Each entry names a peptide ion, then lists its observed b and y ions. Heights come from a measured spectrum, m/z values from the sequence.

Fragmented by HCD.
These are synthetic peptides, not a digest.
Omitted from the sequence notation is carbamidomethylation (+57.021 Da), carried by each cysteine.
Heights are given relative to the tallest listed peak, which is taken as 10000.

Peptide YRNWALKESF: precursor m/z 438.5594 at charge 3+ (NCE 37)
166.086 = 9341 <y1>
253.118 = 2318 <y2>
310.651 = 709 <b4^2>
320.172 = 5928 <b2>
382.161 = 446 <y3>
434.215 = 10000 <b3>
510.256 = 5757 <y4>
531.280 = 604 <b8^2>
620.294 = 5928 <b4>
623.340 = 3979 <y5>
691.331 = 5020 <b5>
694.377 = 764 <y6>
804.415 = 2954 <b6>
932.510 = 346 <b7>

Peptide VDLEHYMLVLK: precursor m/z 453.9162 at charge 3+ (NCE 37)
147.113 = 10000 <y1>
215.103 = 2078 <b2>
260.197 = 6963 <y2>
359.265 = 1730 <y3>
452.260 = 2612 <y7^2>
472.349 = 1412 <y4>
516.781 = 189 <y8^2>
573.323 = 273 <y9^2>
594.288 = 487 <b5>
603.390 = 1594 <y5>
766.453 = 2632 <y6>
888.392 = 608 <b7>
1001.476 = 1553 <b8>
1032.555 = 307 <y8>

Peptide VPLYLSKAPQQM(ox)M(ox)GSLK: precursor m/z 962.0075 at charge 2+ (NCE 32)
147.113 = 1208 <y1>
197.128 = 8110 <b2>
260.197 = 1523 <y2>
310.213 = 7529 <b3>
347.229 = 973 <y3>
404.250 = 2064 <y4>
473.276 = 10000 <b4>
526.249 = 275 <y9^2>
551.286 = 1870 <y5>
586.360 = 5610 <b5>
669.331 = 594 <y12^2>
673.392 = 1879 <b6>
698.321 = 584 <y6>
725.873 = 534 <y13^2>
801.487 = 5625 <b7>
807.405 = 922 <y14^2>
826.380 = 898 <y7>
872.524 = 9282 <b8>
912.473 = 2186 <y16^2>
954.438 = 637 <y8>
1051.491 = 9634 <y9>
1097.635 = 414 <b10>
1122.528 = 5015 <y10>
1225.694 = 349 <b11>
1250.623 = 1650 <y11>
1337.655 = 3279 <y12>
1450.739 = 1307 <y13>
1613.803 = 452 <y14>
1726.887 = 627 <y15>

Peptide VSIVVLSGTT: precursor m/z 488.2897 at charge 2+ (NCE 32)
120.066 = 9580 <y1>
221.113 = 10000 <y2>
399.260 = 2375 <b4>
755.466 = 8823 <b8>
856.514 = 1727 <b9>

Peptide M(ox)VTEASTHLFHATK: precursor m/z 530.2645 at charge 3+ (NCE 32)
147.113 = 1560 <y1>
228.632 = 70 <y4^2>
247.111 = 1968 <b2>
248.160 = 1667 <y2>
319.198 = 1166 <y3>
348.159 = 447 <b3>
427.238 = 1128 <y7^2>
437.192 = 243 <b8^2>
456.257 = 1187 <y4>
477.201 = 90 <b4>
477.761 = 413 <y8^2>
521.277 = 1802 <y9^2>
556.796 = 3154 <y10^2>
567.268 = 318 <b10^2>
603.325 = 1935 <y5>
621.317 = 2206 <y11^2>
635.271 = 644 <b6>
635.798 = 143 <b11^2>
671.316 = 193 <b12^2>
671.841 = 10000 <y12^2>
716.409 = 1693 <y6>
721.375 = 1107 <y13^2>
736.318 = 149 <b7>
853.468 = 688 <y7>
954.516 = 296 <y8>
1041.548 = 409 <y9>
1112.585 = 419 <y10>

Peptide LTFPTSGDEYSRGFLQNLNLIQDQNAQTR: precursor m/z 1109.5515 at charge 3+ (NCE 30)
175.119 = 938 <y1>
215.139 = 2415 <b2>
276.167 = 746 <y2>
404.225 = 800 <y3>
475.262 = 1030 <y4>
480.728 = 323 <y8^2>
537.270 = 230 <y9^2>
589.305 = 1396 <y5>
717.364 = 4087 <y6>
819.388 = 732 <b8>
832.391 = 3635 <y7>
957.455 = 741 <b17^2>
960.449 = 9561 <y8>
1013.997 = 352 <b18^2>
1065.064 = 378 <y18^2>
1071.019 = 627 <b19^2>
1073.533 = 5952 <y9>
1108.580 = 742 <y19^2>
1127.561 = 750 <b20^2>
1186.617 = 2493 <y10>
1190.112 = 1088 <y20^2>
1254.633 = 1835 <y21^2>
1300.660 = 3816 <y11>
1312.147 = 509 <y22^2>
1340.657 = 2720 <y23^2>
1384.173 = 2311 <y24^2>
1413.745 = 1093 <y12>
1426.696 = 485 <b25^2>
1434.697 = 2056 <y25^2>
1483.224 = 10000 <y26^2>
1527.787 = 693 <y13>
1556.758 = 1350 <y27^2>
1671.801 = 340 <b15>

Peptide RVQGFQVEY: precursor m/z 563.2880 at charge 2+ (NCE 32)
182.081 = 4219 <y1>
256.177 = 243 <b2>
294.666 = 762 <b5^2>
311.124 = 493 <y2>
358.696 = 1170 <b6^2>
384.235 = 999 <b3>
408.230 = 328 <b7^2>
410.192 = 133 <y3>
441.257 = 1339 <b4>
588.325 = 3977 <b5>
716.384 = 10000 <b6>
815.452 = 6426 <b7>
944.495 = 5303 <b8>

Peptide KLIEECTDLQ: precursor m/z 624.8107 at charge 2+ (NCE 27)
147.076 = 10000 <y1>
242.186 = 419 <b2>
260.160 = 2281 <y2>
355.270 = 1130 <b3>
476.235 = 262 <y4>
484.313 = 807 <b4>
495.234 = 717 <b8^2>
613.356 = 1060 <b5>
636.266 = 387 <y5>
773.386 = 554 <b6>
874.434 = 460 <b7>
989.461 = 5161 <b8>
1102.545 = 5259 <b9>

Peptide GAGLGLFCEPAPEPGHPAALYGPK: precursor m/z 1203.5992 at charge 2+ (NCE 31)
129.066 = 84 <b2>
147.113 = 247 <y1>
186.087 = 614 <b3>
244.166 = 1244 <y2>
299.171 = 662 <b4>
301.187 = 3252 <y3>
356.193 = 1429 <b5>
464.250 = 2646 <y4>
469.277 = 1265 <b6>
577.334 = 1300 <y5>
616.345 = 1090 <b7>
648.372 = 1089 <y6>
667.349 = 1469 <y13^2>
702.867 = 140 <y14^2>
719.409 = 452 <y7>
751.394 = 1259 <y15^2>
776.376 = 562 <b8>
815.915 = 151 <y16^2>
816.461 = 10000 <y8>
895.930 = 454 <y17^2>
905.419 = 1025 <b9>
953.520 = 881 <y9>
969.464 = 750 <y18^2>
971.978 = 78 <b20^2>
1002.471 = 244 <b10>
1010.542 = 521 <y10>
1026.006 = 238 <y19^2>
1054.517 = 443 <y20^2>
1073.508 = 908 <b11>
1107.595 = 7476 <y11>
1111.059 = 157 <y21^2>
1139.570 = 400 <y22^2>
1236.637 = 346 <y12>
1299.604 = 485 <b13>
1333.690 = 6104 <y13>
1404.727 = 1003 <y14>
1453.678 = 118 <b15>
1501.780 = 8579 <y15>
1590.737 = 668 <b16>
1630.822 = 811 <y16>
1790.853 = 1191 <y17>
1829.864 = 100 <b19>
1937.921 = 634 <y18>

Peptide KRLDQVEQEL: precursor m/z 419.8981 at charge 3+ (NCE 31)
132.102 = 10000 <y1>
370.724 = 3918 <b6^2>
435.246 = 2147 <b7^2>
513.314 = 3591 <b4>
641.373 = 4861 <b5>
740.441 = 2708 <b6>
869.484 = 3796 <b7>

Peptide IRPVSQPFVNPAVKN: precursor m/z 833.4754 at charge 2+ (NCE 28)
261.156 = 9004 <y2>
270.192 = 2097 <b2>
360.224 = 2410 <y3>
389.732 = 689 <b7^2>
463.266 = 1609 <b8^2>
466.314 = 789 <b4>
493.277 = 249 <y9^2>
512.801 = 2050 <b9^2>
528.314 = 4470 <y5>
553.346 = 305 <b5>
569.822 = 4370 <b10^2>
618.348 = 3425 <b11^2>
642.357 = 1271 <y6>
653.867 = 3518 <b12^2>
681.404 = 4336 <b6>
703.401 = 911 <b13^2>
767.449 = 822 <b14^2>
925.525 = 1592 <b8>
985.547 = 1063 <y9>
1024.594 = 4697 <b9>
1138.637 = 10000 <b10>
1306.727 = 3931 <b12>
1396.758 = 983 <y13>
1405.795 = 7524 <b13>